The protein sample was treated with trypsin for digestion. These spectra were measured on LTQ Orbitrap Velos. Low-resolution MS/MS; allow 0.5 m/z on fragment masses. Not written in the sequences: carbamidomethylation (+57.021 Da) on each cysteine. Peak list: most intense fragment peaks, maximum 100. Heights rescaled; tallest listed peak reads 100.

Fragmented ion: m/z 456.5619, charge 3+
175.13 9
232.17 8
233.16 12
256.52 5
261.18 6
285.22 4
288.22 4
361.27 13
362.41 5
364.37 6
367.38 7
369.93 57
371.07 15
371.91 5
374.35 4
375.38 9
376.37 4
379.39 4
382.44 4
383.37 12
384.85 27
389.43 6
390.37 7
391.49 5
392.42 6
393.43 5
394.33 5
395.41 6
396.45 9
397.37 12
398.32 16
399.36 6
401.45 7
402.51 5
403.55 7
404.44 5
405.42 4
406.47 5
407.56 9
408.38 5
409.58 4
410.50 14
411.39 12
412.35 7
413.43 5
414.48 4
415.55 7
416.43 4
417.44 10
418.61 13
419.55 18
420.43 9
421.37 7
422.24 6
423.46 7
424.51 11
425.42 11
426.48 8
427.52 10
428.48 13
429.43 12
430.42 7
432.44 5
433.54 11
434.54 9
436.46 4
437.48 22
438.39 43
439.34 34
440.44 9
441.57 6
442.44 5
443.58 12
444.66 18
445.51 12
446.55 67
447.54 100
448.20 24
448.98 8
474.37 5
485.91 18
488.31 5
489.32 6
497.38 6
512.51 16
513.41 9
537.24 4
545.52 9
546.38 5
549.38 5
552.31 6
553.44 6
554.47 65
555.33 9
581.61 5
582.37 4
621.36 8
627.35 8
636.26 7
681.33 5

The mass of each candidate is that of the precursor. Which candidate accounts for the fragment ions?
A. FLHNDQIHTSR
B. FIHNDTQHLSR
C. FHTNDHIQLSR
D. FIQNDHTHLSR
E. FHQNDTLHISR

B
Matched ions (b and y): 12 for A, 14 for B, 8 for C, 11 for D and 11 for E.

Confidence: very high, 99%
Peaks accounted for:
369.93,b9^3+ or y9^3+
485.91,y8^2+
398.32,b3
512.51,y4 or b4
375.38,y3
175.13,y1